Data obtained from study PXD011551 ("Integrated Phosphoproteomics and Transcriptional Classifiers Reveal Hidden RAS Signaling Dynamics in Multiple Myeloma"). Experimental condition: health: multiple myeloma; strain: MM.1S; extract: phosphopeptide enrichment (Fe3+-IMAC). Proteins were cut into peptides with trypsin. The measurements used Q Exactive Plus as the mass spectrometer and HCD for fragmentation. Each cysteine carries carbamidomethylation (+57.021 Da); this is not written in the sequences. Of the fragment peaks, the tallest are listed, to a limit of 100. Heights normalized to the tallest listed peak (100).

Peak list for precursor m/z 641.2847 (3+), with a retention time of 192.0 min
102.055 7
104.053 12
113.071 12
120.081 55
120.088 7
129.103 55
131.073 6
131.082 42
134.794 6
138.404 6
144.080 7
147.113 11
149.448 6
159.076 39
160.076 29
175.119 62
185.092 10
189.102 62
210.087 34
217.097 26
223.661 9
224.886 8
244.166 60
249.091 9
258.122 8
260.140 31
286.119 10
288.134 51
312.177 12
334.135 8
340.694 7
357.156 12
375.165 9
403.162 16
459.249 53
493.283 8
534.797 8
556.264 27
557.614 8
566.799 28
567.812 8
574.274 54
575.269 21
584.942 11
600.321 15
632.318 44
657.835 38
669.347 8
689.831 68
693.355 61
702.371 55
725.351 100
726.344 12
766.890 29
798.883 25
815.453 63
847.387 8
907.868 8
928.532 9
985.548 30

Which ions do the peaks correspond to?
y1	175.12
y2	312.18
y3	459.25
y4	574.27
y5	702.37
y6	815.45
y7	928.53
y8	985.55
y8++	493.28
y9++	566.80
y10++	632.32
y11++	689.83
y12++	725.35
y13++	798.88
b2	159.08
y4-H2O	556.26
y9-CH4SO++	534.80
y10-CH4SO++	600.32
y11-CH4SO++	657.84
y12-CH4SO++	693.36
y13-CH4SO++	766.89
b4-H3PO4	375.17
a2	131.08
imm M	104.05
imm F	120.08

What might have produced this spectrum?
ASS[Phospho]FADMM[Oxidation]GILKDFHR
Chance of being right: 85%
Alternative assignments: AS[Phospho]SFADMM[Oxidation]GILKDFHR (10%)

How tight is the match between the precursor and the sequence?
Theory gives m/z 641.2827; the error is then +3.1 ppm.

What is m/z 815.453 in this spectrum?
m/z 815.453 is identified as y6, representing the last 6 residues (LKDFHR), charge 1+.

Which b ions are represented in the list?
b2.

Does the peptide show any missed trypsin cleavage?
Missed cleavage count: 1; located after K12.